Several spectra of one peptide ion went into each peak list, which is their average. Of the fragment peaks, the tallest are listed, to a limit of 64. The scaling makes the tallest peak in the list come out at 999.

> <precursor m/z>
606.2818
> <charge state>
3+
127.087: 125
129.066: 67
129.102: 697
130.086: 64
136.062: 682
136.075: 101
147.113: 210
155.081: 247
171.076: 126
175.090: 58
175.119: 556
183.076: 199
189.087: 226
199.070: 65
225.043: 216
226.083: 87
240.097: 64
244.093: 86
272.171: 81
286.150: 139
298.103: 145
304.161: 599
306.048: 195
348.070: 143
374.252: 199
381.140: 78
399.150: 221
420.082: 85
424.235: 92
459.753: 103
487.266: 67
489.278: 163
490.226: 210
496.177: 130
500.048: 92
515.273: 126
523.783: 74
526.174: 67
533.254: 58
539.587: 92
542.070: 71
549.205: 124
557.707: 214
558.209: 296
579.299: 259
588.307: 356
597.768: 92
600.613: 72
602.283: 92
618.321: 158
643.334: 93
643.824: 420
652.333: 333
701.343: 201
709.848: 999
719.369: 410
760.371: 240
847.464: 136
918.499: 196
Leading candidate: Q[Gln->pyro-Glu]ADTN[Deamidated]QEQAKTEDAKR (almost certain, 99%)
Mods: cyclisation to pyroglutamate on Q1 and deamidation on N5; Formula: C72H117N23O32; Calculated monoisotopic mass: 1815.8235 Da; Backbone bonds with an ion: 13 of 15; Source protein: Sec-independent protein translocase protein TatA (tatA, P69428); Location: 68-83; Residues whose order the peaks leave open: Q1-A2, A14-K15
Marked peaks: y1+ 175.119, y3+ 374.252, y4+ 489.278, y5+ 618.321, y6+ 719.369, y7+ 847.464, y7++ 424.235, y8+ 918.499, y8++ 459.753, y9++ 523.783, y10++ 588.307, y11++ 652.333, y12++ 709.848, y13++ 760.371, b2+ 183.076, b3+ 298.103, b4+ 399.150, y9-NH3++ 515.273, y10-H2O++ 579.299, y11-H2O++ 643.334, y11-NH3++ 643.824, b4-H2O+ 381.140, a2+ 155.081, internal N[Deamidated]Q 244.093

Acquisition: The sample comes from Escherichia coli. Tandem mass spectra were obtained by HCD.